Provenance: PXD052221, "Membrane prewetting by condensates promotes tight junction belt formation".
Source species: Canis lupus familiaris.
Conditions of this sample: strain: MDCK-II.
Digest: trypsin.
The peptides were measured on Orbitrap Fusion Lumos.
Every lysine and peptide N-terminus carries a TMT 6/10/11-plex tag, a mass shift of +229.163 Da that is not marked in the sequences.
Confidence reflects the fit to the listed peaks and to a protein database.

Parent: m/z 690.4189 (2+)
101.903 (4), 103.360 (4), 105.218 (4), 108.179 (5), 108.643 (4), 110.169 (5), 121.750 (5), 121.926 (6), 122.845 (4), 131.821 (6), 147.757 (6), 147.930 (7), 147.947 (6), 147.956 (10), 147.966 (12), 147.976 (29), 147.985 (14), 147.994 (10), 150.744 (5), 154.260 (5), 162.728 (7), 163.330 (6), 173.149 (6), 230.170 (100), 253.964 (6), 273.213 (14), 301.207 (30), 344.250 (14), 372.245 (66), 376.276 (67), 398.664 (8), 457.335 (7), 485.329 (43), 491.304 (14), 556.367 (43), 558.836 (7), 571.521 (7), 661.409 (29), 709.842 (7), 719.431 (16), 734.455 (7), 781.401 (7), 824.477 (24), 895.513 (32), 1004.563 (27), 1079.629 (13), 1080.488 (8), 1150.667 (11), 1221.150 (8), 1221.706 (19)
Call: AALAYGLDK [50%] or AAIAYGLDK [50%]
The I/L forms fit the peaks equally well.
Neutral mass: 1378.823 Da
Annotated peaks, assuming the first:
y1: 376.276
y2: 491.304
y4: 661.409
y5: 824.477
y6: 895.513
y8: 1079.629
b1: 301.207
b2: 372.245
b3: 485.329
b4: 556.367
b5: 719.431
b8: 1004.563
a1: 273.213
a2: 344.250
a3: 457.335
intact tag: 230.170